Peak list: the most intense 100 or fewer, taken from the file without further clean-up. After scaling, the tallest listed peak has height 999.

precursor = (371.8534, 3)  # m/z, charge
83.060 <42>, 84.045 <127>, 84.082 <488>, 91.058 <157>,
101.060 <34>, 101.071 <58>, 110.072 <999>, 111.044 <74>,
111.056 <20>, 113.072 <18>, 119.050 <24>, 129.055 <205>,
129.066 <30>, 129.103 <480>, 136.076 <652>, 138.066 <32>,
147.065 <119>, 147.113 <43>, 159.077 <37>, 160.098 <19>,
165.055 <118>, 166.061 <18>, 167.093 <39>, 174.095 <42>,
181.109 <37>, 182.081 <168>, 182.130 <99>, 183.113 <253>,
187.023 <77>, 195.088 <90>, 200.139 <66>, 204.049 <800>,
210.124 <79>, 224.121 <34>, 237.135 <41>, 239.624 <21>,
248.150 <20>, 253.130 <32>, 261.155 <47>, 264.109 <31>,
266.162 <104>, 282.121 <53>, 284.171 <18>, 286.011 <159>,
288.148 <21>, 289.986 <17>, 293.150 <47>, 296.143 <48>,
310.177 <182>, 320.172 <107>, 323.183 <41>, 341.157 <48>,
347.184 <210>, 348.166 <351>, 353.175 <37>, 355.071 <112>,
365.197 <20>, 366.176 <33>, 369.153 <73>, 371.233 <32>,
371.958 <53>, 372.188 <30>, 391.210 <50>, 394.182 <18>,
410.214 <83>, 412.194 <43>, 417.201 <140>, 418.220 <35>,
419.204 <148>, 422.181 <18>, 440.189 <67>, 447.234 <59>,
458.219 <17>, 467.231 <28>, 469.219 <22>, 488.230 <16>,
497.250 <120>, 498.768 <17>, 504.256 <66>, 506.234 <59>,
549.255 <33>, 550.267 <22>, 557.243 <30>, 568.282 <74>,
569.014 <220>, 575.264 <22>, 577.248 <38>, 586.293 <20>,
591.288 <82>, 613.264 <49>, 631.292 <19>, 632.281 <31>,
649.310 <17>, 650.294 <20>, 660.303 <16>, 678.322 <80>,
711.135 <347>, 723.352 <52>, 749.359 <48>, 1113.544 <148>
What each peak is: y1 at 182.081 | y2 at 310.177 | y3 at 447.234 | y3^2+ at 224.121 | y4 at 504.256 | y5 at 591.288 | y6 at 678.322 | y7 at 749.359 | y8^3+ at 296.143 | b3 at 365.197 | y2-17 at 293.150 | b2-18 at 210.124 | b3-18 at 347.184 | b3-17 at 348.166 | b3-18^2+ at 174.095 | b4-18 at 418.220 | b4-17 at 419.204 | b5-17 at 506.234 | b5-18^2+ at 253.130 | b7-18 at 649.310 | b7-17 at 650.294 | b8-17^2+ at 394.182 | a1 at 101.071 | a2 at 200.139 | precursor-17^3+ at 366.176 | precursor at 1113.544 | int. SGH-18 at 264.109 | int. SGH at 282.121 | int. GHK at 323.183 | int. SSGH at 369.153 | int. SGHK at 410.214 | Imm-Q-17 at 84.045 | Imm-K-17 at 84.082 | Imm-H at 110.072 | Imm-Y at 136.076
Peptide: QVHASSGHKY
Assignment confidence: 99%
PTMs: none | Theoretical neutral mass: 1112.5363 Da | Error: +1.9 ppm | Explained intensity: 47% | Bond coverage: 8 of 9 | Taxon: Homo sapiens | Neutral mass: 1112.538 Da | Residues the ladder does not order: Q1-V2

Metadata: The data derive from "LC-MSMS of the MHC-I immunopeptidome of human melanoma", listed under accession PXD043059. organism=Homo sapiens. Experimental condition: extract: MHC class I immunoprecipitated peptides. The samples were not digested with a protease. The instrument in this experiment was orbitrap.